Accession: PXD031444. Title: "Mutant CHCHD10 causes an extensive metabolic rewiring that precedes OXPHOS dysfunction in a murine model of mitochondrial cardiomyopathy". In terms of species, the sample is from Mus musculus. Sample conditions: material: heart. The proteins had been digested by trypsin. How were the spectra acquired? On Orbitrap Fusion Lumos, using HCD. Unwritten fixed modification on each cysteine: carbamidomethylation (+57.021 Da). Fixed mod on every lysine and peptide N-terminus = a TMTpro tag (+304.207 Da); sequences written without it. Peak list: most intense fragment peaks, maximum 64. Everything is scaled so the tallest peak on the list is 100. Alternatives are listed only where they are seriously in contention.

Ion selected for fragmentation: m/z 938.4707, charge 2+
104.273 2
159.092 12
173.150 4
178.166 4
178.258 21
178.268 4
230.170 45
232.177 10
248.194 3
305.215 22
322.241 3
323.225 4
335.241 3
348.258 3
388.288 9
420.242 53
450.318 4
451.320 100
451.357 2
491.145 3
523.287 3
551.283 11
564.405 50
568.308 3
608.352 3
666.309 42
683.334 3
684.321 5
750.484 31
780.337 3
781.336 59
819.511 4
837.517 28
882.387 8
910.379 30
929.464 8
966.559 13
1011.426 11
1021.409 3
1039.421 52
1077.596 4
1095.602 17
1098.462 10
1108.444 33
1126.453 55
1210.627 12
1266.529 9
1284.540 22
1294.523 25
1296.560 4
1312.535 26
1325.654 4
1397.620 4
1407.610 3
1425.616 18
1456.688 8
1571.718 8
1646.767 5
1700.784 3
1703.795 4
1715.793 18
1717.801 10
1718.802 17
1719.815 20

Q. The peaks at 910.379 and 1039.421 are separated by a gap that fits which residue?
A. They sit 129.042 apart, and that matches glutamate (E) (residue mass 129.043).

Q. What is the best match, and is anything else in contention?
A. {"DMDDEESWIK": 0.99}

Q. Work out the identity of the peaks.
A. 451.320 is y1, 564.405 is y2, 750.484 is y3, 837.517 is y4, 966.559 is y5, 1095.602 is y6, 1210.627 is y7, 1325.654 is y8, 1456.688 is y9, 420.242 is b1, 551.283 is b2, 666.309 is b3, 781.336 is b4, 910.379 is b5, 1039.421 is b6, 1126.453 is b7, 1312.535 is b8, 1425.616 is b9, 819.511 is y4-18, 1077.596 is y6-18, 1021.409 is b6-18, 1108.444 is b7-18, 1294.523 is b8-18, 1407.610 is b9-18, 523.287 is a2, 882.387 is a5, 1011.426 is a6, 1098.462 is a7, 1284.540 is a8, 1397.620 is a9, 929.464 is prec-18^2+, 491.145 is internal MDDE, 159.092 is Imm-W, 305.215 is tag ion